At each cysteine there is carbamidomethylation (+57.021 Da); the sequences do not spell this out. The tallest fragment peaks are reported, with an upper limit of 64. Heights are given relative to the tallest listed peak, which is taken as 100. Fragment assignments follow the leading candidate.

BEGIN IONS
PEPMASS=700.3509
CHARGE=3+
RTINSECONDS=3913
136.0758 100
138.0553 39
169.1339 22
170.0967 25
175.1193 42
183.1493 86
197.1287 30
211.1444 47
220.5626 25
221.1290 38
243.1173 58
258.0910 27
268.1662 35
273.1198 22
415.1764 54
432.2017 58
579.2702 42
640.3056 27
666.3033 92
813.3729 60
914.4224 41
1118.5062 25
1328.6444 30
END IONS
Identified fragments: {"175.1193": "y1", "183.1493": "int(LP-CO)", "211.1444": "int(LP)", "258.0910": "int(PC)", "268.1662": "int(PLG)", "273.1198": "int(SGQ)", "415.1764": "y3-NH3", "432.2017": "y3", "579.2702": "y4", "640.3056": "b7-H2O", "666.3033": "y5", "813.3729": "y6", "914.4224": "y7", "1118.5062": "y9", "1328.6444": "y11"}
Putative IDs:
1) QGLSGQSLPLGFTFSFPCR	90%
Mods: only the fixed ones
Mass error: +0.1 ppm
Explained intensity: 67%
Cleavages seen: 8 of 18
Source protein: Hexokinase-3 (HK3, F6Z3G9)
Species: Equus caballus
Observed mass: 2098.031 Da
Order not shown by the fragments: Q1-L8, P9-L10, G11-F12, P17-C18

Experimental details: Species sampled: Equus caballus. Conditions of this sample: material: synovial fluid; health: healthy; collection: post mortem, abattoir; extract: ProteoMiner low-abundance protein enrichment, on-bead tryptic digest. Protease for the digest: trypsin. For these measurements the instrument was Q Exactive.